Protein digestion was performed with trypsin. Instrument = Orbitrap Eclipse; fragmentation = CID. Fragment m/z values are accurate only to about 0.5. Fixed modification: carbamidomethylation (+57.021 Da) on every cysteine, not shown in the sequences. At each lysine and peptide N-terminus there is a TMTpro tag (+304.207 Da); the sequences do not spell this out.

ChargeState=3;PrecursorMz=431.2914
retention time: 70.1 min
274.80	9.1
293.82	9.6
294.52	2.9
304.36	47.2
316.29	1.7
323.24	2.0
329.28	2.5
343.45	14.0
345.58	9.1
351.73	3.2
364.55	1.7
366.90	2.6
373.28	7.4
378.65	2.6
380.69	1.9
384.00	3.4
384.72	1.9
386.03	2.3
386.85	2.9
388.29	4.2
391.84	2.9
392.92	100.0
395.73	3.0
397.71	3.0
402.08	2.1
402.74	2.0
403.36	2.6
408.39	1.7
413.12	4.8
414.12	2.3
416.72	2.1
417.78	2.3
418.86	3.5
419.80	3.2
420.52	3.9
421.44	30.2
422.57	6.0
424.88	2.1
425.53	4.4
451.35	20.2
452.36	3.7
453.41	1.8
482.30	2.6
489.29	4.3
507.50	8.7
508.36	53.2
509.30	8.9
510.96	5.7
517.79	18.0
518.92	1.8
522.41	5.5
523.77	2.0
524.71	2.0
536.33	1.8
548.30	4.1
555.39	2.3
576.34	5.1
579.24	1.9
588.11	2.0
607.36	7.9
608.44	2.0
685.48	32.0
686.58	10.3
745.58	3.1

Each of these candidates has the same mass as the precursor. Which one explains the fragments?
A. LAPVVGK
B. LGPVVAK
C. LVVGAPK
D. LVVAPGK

Choice A, LAPVVGK.

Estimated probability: 85%
Identified fragments:
| m/z | ion |
|---|---|
| 451.35 | y(1) |
| 508.36 | y(2) |
| 607.36 | y(3) |
| 304.36 | y(3)++ |
| 489.29 | b(2) |
| 293.82 | b(3)++ |
| 685.48 | b(4) |
| 343.45 | b(4)++ |
| 392.92 | b(5)++ |
| 421.44 | b(6)++ |
| 452.36 | y(1) 13C |
| 509.30 | y(2) 13C |
| 608.44 | y(3) 13C |
| 686.58 | b(4) 13C |